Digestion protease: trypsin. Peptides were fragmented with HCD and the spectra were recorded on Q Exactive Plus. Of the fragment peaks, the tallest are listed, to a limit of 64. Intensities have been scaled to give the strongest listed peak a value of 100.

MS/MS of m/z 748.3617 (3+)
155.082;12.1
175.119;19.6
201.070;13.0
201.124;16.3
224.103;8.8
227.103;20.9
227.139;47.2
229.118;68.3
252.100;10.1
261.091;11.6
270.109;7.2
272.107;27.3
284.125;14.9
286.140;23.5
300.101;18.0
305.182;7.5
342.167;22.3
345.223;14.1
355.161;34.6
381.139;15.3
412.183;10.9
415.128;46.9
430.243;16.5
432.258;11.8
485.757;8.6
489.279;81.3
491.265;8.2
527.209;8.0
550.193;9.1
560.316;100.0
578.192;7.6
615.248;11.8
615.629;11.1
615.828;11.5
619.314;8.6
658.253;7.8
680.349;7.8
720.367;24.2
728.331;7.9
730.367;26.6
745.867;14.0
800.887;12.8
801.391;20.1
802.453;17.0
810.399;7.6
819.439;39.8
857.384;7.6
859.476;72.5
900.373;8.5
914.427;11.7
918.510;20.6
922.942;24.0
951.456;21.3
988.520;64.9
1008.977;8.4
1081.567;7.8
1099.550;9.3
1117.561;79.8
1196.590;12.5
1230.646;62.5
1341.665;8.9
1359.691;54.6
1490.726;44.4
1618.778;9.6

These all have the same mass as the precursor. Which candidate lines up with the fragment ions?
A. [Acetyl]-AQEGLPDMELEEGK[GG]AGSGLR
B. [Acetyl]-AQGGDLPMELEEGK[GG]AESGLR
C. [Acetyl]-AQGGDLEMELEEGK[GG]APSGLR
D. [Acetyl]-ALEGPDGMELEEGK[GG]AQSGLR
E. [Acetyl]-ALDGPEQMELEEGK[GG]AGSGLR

E = [Acetyl]-ALDGPEQMELEEGK[GG]AGSGLR. Matched b and y ions per candidate: 16 for A, 3 for B, 3 for C, 7 for D and 22 for E.

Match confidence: confident, 99%
Peaks accounted for: 155.082 internal-GP, 175.119 y1, 201.124 internal-LD-CO, 227.103 internal-PE, 227.139 b2, 229.118 internal-LD, 261.091 internal-ME, 270.109 internal-DGP, 284.125 internal-GPE, 286.140 internal-LDG, 342.167 b3, 345.223 y3, 355.161 internal-PEQ, 412.183 internal-GPEQ, 430.243 y8++, 432.258 y4, 485.757 y9-H2O++, 489.279 y5, 560.316 y6, 615.248 internal-PEQME, 615.828 y11++, 680.349 y12++, 728.331 internal-PEQMEL, 745.867 y13++, 800.887 y14-H2O++, 801.391 y14-NH3++, 802.453 y7, 859.476 y8, 914.427 y16-NH3++, 922.942 y16++, 951.456 y17++, 988.520 y9, 1008.977 y18++, 1099.550 y10-H2O, 1117.561 y10, 1230.646 y11, 1341.665 y12-H2O, 1359.691 y12, 1490.726 y13, 1618.778 y14